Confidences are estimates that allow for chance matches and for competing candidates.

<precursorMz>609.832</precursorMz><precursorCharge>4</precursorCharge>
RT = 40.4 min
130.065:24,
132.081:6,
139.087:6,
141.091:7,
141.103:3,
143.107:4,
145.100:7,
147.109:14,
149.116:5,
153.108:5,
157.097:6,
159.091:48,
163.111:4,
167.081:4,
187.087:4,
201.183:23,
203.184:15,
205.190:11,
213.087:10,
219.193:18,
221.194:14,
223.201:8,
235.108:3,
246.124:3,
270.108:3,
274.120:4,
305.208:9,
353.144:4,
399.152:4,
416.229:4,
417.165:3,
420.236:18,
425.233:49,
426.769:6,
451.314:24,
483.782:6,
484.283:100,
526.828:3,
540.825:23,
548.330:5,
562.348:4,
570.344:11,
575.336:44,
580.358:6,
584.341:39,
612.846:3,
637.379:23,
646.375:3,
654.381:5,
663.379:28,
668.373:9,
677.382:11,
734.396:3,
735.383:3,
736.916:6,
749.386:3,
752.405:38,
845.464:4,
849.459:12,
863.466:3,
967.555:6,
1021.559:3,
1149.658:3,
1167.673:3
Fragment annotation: 484.283 b3++, 425.233 y5++, 159.091 imm W, 575.336 b5-H2O++, 584.341 b5++, 752.405 y4, 451.314 y1, 540.825 b4++, 637.379 y3, 420.236 b1, 849.459 y5, 677.382 b6++, 213.087 int. PN[+0.9840], 668.373 b6-H2O++, 305.208 tag ion, 426.769 b2++, 580.358 y2, 967.555 b3, 548.330 int. K[+304.2054]D, 562.348 y2-H2O, 416.229 y5-H2O++, 270.108 int. PN[+0.9840]G, 735.383 y10++, 235.108 int. FS, 734.396 y4-H2O, 1167.673 b5, 1149.658 b5-H2O
Matches:
1) [+304.2054]-DK[+304.2054]DISWFSPN[+0.9840]GEK[+304.2054] - almost certain
Modifications: an iTRAQ 8-plex tag on the N-terminus, an iTRAQ 8-plex tag on K2, deamidation on N10 and an iTRAQ 8-plex tag on K13; Intensity explained: 64%; Measured neutral mass: 2435.299 Da; Order not fixed by the main ion series: F7-S8

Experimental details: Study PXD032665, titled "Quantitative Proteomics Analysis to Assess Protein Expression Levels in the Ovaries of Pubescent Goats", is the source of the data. This sample is of Capra hircus origin. Sample details: strain: Anhui white goat; material: ovary; itraq mix: prepubertal and pubertal ovaries. The enzyme used for digestion was trypsin. Instrument for these spectra: Q Exactive HF.